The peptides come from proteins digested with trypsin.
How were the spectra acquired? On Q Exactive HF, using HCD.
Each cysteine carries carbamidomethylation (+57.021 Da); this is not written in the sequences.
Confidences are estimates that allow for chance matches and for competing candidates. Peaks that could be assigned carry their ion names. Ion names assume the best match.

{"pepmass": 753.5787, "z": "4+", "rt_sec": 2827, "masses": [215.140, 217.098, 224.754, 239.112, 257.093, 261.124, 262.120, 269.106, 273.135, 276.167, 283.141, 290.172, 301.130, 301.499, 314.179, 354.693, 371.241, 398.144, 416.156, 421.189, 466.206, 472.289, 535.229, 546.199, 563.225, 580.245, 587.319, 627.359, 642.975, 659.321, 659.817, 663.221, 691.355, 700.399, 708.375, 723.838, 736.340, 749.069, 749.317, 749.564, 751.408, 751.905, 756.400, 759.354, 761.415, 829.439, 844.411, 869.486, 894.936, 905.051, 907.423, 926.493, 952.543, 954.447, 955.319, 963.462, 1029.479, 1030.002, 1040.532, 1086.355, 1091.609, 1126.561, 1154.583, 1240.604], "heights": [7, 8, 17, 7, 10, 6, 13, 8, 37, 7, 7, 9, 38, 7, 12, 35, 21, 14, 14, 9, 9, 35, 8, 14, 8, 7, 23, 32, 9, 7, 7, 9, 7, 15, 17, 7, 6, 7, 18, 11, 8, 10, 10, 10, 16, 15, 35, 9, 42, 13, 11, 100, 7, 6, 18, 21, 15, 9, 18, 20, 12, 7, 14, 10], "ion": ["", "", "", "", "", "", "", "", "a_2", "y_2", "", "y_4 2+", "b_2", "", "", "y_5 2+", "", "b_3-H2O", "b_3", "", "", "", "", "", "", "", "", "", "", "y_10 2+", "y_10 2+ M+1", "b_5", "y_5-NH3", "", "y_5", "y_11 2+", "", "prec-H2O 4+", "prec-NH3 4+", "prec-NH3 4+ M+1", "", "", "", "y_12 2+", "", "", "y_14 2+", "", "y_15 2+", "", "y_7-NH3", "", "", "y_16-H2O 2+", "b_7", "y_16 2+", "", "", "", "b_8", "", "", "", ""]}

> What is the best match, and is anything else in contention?
  HYDCSYEMHTGLAEMYVTDERFTR - firm, 99%

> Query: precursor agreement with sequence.
The mass error is +5.7 ppm, as the calculated m/z is 753.5744.

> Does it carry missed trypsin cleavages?
1 found, after R21.

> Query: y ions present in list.
y2, y4, y5, y10, y11, y12, y14, y15 and y16.